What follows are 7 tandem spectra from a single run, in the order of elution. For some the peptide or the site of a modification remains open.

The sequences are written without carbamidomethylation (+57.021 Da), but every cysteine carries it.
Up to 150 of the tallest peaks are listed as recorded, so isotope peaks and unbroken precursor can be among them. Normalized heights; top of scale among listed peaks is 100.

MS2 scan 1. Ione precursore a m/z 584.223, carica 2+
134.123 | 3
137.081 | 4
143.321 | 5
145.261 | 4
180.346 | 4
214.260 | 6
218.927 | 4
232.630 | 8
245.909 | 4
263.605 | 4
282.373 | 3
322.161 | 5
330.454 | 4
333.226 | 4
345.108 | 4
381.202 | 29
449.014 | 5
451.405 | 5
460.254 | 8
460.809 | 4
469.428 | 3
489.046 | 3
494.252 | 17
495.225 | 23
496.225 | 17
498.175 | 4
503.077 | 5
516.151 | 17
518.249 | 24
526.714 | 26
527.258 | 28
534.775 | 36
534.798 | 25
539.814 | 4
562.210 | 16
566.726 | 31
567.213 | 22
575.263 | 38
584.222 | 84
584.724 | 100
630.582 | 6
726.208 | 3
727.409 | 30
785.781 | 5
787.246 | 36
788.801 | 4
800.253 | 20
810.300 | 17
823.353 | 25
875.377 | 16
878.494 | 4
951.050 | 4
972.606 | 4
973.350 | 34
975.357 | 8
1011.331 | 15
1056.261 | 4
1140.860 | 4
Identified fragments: 381.20 b3, 584.22 precursor^2+, 584.72 precursor^2+ iso1, 787.25 y6, 1011.33 y8
Putative peptide: RHSCPWT[+79.9663]GS
Match probability: 0.80
Alternative assignments: something unlisted (0.20)

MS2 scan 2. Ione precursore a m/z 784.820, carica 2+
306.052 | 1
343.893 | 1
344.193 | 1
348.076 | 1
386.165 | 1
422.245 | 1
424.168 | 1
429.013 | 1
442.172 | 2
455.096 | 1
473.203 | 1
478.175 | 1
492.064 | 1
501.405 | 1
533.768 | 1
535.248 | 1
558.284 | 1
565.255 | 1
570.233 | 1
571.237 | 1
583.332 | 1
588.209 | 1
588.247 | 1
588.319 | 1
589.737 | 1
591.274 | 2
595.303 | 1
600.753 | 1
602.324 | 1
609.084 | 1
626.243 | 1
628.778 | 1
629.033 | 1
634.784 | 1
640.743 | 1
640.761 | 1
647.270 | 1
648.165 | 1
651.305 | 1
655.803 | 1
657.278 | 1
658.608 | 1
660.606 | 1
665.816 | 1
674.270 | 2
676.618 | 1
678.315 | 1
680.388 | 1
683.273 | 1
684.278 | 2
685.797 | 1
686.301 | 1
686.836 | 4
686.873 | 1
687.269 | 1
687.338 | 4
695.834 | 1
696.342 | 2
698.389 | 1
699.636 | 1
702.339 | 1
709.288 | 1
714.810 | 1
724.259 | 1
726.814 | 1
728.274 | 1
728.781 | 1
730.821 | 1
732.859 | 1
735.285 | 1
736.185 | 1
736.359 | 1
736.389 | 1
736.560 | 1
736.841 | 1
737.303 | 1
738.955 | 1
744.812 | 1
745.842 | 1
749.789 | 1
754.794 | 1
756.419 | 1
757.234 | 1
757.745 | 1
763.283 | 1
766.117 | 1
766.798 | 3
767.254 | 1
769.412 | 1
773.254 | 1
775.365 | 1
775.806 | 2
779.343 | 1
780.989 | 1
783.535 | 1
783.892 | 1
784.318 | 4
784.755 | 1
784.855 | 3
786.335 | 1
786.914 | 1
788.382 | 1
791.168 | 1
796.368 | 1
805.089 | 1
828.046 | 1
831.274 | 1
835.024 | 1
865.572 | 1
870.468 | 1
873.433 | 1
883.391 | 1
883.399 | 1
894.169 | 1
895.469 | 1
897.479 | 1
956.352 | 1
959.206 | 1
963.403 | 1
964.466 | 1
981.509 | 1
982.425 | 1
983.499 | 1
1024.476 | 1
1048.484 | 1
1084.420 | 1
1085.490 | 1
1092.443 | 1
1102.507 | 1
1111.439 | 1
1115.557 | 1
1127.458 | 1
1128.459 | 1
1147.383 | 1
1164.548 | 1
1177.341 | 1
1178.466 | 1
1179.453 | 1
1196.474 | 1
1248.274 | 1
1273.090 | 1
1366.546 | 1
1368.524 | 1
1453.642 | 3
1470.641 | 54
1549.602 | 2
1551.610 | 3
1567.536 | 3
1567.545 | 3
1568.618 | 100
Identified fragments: 344.19 y3-98, 442.17 y3, 588.25 b6-18, 589.74 y9^2+, 591.27 y10-98^2+, 634.78 y11-98^2+, 698.39 y6-98, 773.25 b7, 775.81 precursor-18^2+, 779.34 y6-17, 796.37 y6, 1127.46 b10, 1128.46 b10 iso1, 1178.47 y9, 1196.47 b11-98, 1366.55 y11, 1568.62 precursor
Putative peptide: AMSTSQS[+79.9663]PTRS[+79.9663]QK
Match probability: 0.40
Alternative assignments: AMSTS[+79.9663]QSPTRS[+79.9663]QK (0.40); something unlisted (0.20)

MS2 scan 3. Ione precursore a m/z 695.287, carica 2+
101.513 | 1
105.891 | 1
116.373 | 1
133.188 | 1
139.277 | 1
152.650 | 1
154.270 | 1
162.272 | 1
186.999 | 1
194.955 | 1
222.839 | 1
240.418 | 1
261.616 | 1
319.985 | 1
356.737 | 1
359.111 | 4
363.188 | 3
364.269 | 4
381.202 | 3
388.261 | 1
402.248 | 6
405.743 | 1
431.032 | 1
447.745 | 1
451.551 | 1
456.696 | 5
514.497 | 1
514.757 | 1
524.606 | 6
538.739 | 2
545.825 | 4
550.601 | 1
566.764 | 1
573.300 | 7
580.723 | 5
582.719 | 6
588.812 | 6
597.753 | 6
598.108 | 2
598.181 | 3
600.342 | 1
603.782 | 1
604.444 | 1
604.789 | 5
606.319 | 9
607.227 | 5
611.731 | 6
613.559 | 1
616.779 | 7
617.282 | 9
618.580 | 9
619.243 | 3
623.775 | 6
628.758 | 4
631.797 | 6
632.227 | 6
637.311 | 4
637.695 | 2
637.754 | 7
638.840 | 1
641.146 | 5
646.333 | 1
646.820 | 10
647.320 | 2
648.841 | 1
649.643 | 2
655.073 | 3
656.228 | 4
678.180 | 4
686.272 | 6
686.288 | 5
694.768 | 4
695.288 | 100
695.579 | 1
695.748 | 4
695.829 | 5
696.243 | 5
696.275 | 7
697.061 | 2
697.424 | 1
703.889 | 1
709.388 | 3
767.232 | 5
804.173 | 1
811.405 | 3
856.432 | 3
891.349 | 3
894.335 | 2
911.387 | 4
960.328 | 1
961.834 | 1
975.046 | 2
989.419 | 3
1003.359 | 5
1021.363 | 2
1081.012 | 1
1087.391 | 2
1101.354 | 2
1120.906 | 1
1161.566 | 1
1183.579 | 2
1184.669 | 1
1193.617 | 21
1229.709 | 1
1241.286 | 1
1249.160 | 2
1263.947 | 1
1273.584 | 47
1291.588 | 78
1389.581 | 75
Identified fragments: 363.19 b3-18, 381.20 b3, 402.25 y4, 686.29 precursor-18^2+, 695.29 precursor^2+, 911.39 y9-98, 989.42 b9-98, 1087.39 b9
Putative peptide: SHRS[+79.9663]SVSS[+79.9663]VGAR
Match probability: 0.15
Alternative assignments: SHRS[+79.9663]SVS[+79.9663]SVGAR (0.15); SHRS[+79.9663]S[+79.9663]VSSVGAR (0.10); SHRSSVS[+79.9663]S[+79.9663]VGAR (0.10); something unlisted (0.50)

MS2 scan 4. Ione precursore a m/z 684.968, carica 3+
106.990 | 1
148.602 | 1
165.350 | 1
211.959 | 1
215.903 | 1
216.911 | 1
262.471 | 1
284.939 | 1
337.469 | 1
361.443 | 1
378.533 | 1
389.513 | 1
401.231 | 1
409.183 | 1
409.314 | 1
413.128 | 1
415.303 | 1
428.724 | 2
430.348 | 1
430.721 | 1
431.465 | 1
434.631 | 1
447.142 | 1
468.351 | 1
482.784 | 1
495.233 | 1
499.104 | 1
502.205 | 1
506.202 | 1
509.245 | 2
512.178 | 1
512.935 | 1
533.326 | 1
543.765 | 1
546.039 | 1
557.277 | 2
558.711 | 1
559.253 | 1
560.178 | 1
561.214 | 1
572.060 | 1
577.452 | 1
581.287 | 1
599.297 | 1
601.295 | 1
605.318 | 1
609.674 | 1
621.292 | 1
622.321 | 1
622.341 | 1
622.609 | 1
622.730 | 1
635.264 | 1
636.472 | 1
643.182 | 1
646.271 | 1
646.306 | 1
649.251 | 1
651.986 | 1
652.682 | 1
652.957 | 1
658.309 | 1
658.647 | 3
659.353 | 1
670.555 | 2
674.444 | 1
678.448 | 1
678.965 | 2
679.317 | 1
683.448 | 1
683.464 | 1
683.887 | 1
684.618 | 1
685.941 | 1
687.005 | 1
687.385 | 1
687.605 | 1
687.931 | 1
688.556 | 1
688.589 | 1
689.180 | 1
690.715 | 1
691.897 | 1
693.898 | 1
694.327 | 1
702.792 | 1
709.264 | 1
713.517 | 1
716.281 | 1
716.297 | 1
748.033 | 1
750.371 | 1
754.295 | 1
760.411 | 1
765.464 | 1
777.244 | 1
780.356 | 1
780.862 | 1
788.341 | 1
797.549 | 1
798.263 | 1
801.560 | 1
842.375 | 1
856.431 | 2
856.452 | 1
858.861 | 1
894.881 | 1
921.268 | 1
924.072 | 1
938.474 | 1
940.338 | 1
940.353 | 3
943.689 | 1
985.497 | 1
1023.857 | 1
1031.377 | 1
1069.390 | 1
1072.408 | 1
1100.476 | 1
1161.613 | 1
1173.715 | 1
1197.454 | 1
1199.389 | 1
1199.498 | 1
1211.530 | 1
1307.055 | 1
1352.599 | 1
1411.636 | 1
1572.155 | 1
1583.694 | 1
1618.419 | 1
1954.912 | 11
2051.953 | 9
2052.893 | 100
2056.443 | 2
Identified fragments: 428.72 y7^2+, 509.25 y4, 557.28 y9^2+, 622.32 y5, 649.25 b6-18, 678.97 precursor-18^3+, 716.28 b13^2+, 754.30 b7, 842.38 b9-98, 856.43 y7, 940.35 b9, 1069.39 b10, 1197.45 b11, 1211.53 y10-17, 2052.89 precursor
Putative peptide: GRNS[+79.9663]ATSADEQPHIGNYR
Match probability: 0.25
Alternative assignments: GRNSATS[+79.9663]ADEQPHIGNYR (0.20); GRNSAT[+79.9663]SADEQPHIGNYR (0.10); something unlisted (0.45)

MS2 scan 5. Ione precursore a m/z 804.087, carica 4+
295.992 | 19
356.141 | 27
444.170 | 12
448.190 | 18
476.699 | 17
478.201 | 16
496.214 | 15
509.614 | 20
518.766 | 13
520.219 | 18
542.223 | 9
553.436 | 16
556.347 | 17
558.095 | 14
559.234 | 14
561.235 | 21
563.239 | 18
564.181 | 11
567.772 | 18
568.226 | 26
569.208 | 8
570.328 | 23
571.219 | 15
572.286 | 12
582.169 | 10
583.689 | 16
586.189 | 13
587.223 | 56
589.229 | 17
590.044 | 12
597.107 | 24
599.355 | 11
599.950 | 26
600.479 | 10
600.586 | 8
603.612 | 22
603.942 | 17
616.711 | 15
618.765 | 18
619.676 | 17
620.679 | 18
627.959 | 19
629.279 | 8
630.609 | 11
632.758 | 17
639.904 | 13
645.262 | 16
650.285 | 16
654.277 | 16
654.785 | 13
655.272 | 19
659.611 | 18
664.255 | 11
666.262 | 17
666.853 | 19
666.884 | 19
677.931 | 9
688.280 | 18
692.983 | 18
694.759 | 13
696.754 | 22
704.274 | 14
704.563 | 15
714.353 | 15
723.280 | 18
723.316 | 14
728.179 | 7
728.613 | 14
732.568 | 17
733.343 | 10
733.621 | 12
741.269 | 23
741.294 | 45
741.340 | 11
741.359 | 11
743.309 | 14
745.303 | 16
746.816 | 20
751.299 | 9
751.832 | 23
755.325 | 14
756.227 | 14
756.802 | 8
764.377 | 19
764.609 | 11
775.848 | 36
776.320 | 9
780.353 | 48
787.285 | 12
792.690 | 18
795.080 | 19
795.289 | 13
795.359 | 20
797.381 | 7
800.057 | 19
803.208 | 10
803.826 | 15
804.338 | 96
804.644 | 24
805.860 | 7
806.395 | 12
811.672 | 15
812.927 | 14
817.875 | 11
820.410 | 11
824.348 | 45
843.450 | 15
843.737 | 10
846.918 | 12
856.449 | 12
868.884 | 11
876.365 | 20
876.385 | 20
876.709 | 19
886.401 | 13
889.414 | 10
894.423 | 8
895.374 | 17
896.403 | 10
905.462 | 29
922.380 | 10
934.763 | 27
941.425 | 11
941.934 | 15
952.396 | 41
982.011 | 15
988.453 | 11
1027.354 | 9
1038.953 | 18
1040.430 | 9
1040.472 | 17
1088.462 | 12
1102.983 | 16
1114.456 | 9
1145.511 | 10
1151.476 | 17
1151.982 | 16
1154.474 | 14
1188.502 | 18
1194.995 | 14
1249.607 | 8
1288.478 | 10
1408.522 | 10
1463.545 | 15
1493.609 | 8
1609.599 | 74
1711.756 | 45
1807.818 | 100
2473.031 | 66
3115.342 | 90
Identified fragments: 356.14 b3, 448.19 b10^2+, 476.70 b11^2+, 520.22 b12^2+, 559.23 y11-17^2+, 568.23 b13-18^2+, 569.21 b6-18, 587.22 b6, 603.61 y17^3+, 603.94 y17^3+ iso1, 618.77 b14-98^2+, 654.28 b15-98^2+, 654.79 b15-98^2+ iso1, 666.26 b7-18, 694.76 b15-17^2+, 723.28 b8-18, 741.29 b8, 876.37 y26^3+, 895.37 b10, 896.40 y17-17^2+, 952.40 b11, 1038.95 y20-98^2+, 1040.43 b21^2+, 1151.48 y22-17^2+, 1151.98 y22-17^2+ iso1, 1188.50 y23^2+, 1711.76 y16, 2473.03 y24
Putative peptide: SHMSGSPGPGGSNT[+79.9663]APST[+79.9663]PVIGGSDKPGMEEK
Match probability: 0.35
Alternative assignments: SHMSGSPGPGGSNT[+79.9663]APS[+79.9663]TPVIGGSDKPGMEEK (0.25); SHMSGSPGPGGS[+79.9663]NTAPST[+79.9663]PVIGGSDKPGMEEK (0.10); SHMSGSPGPGGS[+79.9663]NTAPS[+79.9663]TPVIGGSDKPGMEEK (0.05); something unlisted (0.25)

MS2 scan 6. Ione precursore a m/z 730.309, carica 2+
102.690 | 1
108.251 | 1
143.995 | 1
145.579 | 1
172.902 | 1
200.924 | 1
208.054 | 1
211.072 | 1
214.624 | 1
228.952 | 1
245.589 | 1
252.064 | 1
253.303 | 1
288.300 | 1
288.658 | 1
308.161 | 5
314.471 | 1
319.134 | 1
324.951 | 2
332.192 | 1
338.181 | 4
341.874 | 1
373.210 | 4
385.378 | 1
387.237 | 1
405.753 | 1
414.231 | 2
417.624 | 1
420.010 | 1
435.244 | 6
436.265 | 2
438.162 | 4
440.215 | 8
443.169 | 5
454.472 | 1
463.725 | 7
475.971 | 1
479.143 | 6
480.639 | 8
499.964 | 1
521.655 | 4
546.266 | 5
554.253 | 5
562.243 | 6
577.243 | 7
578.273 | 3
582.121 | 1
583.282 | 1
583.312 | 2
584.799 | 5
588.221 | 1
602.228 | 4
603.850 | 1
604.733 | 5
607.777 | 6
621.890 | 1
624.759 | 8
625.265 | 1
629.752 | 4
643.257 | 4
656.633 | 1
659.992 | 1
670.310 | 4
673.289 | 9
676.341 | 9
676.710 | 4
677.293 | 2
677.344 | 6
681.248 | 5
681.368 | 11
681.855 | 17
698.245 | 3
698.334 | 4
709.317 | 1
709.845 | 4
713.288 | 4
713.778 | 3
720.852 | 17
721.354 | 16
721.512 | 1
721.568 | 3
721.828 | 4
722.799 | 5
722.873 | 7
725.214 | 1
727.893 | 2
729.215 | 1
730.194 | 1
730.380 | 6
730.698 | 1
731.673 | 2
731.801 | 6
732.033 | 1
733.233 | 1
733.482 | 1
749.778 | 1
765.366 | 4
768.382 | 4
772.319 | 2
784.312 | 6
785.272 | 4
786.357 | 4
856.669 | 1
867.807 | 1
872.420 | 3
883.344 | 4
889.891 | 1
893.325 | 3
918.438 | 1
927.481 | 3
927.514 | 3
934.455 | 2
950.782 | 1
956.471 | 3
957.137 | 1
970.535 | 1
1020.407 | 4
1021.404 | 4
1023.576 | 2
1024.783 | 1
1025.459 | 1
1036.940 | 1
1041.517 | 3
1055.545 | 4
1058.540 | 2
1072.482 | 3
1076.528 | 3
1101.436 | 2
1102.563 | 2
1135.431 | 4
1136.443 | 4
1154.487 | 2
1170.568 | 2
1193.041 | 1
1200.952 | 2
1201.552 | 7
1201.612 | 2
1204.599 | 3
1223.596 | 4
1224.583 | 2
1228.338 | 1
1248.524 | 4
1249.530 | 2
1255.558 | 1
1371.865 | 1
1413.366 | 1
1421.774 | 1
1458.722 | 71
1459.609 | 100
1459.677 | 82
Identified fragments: 308.16 b3-17, 440.22 b4, 577.24 b9^2+, 624.76 y9^2+, 625.27 y9^2+ iso1, 673.29 y10^2+, 676.34 b6, 677.34 b6 iso1, 883.34 y6, 1020.41 y7, 1021.40 y7 iso1, 1135.43 y8, 1136.44 b9-17, 1248.52 y9, 1249.53 y9 iso1, 1459.61 precursor
Putative peptide: NPIDHVSFY[+79.9663]CK
Match probability: 0.80
Alternative assignments: NPIDHVS[+79.9663]FYCK (0.10)

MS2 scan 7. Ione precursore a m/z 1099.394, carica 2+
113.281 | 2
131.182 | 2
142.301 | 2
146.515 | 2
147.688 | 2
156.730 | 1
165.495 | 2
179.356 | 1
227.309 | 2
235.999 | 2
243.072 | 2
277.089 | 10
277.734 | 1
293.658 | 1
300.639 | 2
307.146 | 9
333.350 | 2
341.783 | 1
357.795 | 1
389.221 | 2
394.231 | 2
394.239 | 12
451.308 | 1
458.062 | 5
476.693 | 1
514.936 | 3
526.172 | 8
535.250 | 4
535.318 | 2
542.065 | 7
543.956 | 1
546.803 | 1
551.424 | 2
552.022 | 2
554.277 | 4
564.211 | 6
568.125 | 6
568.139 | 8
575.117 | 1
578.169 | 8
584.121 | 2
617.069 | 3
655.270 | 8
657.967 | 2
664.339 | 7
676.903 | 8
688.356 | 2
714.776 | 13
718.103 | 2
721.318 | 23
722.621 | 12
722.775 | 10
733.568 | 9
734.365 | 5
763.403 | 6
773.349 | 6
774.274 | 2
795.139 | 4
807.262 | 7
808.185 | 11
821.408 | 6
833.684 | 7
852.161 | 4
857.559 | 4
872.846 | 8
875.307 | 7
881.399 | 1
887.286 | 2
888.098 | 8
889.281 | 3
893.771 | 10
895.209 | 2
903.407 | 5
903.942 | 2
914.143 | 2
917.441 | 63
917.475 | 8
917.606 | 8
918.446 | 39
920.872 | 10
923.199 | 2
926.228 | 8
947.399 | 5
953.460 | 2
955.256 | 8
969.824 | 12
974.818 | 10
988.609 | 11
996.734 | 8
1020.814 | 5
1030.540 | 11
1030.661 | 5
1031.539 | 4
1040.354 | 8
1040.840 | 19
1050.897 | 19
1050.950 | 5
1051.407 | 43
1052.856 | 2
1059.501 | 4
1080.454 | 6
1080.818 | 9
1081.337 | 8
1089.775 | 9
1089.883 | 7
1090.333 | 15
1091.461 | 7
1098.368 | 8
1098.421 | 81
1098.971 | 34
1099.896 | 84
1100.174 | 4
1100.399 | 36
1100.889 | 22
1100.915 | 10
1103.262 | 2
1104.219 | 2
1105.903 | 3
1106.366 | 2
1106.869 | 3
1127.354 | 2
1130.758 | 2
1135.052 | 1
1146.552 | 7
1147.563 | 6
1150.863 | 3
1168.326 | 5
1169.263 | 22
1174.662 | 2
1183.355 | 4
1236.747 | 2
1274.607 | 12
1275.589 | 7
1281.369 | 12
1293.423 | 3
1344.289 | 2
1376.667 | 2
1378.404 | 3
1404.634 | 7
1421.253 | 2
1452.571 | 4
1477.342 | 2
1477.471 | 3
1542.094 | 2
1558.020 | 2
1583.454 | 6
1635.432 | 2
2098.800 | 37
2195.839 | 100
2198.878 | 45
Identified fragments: 307.15 y2, 535.25 y4, 568.13 b5-98, 721.32 y6, 795.14 b6, 917.44 y8, 918.45 y8 iso1, 955.26 b8-98, 1030.54 y9, 1031.54 y9 iso1, 1183.36 b10-98, 1274.61 y11, 1281.37 b10, 1378.40 b11, 1477.47 b12
Putative peptide: S[+79.9663]DSES[+79.9663]EEEDLPVGEEVCK
Match probability: 0.75
Alternative assignments: S[+79.9663]DS[+79.9663]ESEEEDLPVGEEVCK (0.20)

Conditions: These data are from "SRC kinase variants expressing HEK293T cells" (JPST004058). The sample under study is from Homo sapiens. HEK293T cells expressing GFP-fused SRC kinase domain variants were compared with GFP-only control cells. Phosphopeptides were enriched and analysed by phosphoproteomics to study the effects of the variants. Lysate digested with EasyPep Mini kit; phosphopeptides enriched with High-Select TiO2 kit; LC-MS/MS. Sample details: strain: HEK293T; material: cell lysate; extract: TiO2 phosphopeptide enrichment. The protein sample was treated with trypsin for digestion.